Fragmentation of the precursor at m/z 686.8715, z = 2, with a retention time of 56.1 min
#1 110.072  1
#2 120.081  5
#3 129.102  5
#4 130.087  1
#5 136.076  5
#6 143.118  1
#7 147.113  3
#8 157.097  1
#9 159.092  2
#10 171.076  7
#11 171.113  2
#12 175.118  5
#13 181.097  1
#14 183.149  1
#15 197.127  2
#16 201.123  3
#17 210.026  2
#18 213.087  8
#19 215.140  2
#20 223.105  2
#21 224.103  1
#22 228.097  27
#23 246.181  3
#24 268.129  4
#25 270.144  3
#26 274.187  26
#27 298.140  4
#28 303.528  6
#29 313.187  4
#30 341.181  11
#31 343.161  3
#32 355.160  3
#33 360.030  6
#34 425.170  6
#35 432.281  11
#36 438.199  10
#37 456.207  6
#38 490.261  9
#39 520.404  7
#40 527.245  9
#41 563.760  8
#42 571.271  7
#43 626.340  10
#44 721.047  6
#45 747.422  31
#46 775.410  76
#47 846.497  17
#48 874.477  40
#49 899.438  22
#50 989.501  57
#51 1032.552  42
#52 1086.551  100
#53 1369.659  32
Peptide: [Formyl]-AAGLDAVDTVSVVK
Match confidence: probable
Runners-up: none
Chemical formula: C59H101N15O22 | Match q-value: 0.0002 | Species: Chlamydomonas reinhardtii | Measured neutral mass: 1371.728 Da | Order taken from the database: A1-A2, D8-V10, S11-V12
Ions assigned: {"y1-H2O": 129.10, "y1-NH3": 130.09, "y1": 147.11, "b2": 171.08, "b3": 228.10, "y2": 246.18, "a4": 313.19, "b4": 341.18, "y4": 432.28, "b5-H2O": 438.20, "b5": 456.21, "b6": 527.25, "y7": 747.42, "y8": 846.50, "y10": 1032.55}

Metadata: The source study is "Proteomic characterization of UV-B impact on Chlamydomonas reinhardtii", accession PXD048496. The sample is from Chlamydomonas reinhardtii. Sample details: material: cells, membrane-enriched pellet; treatment: control (UV-B blocked); time: 16 h; medium: High Salt Medium. Proteolysis was carried out with trypsin. Instrument: Q Exactive HF.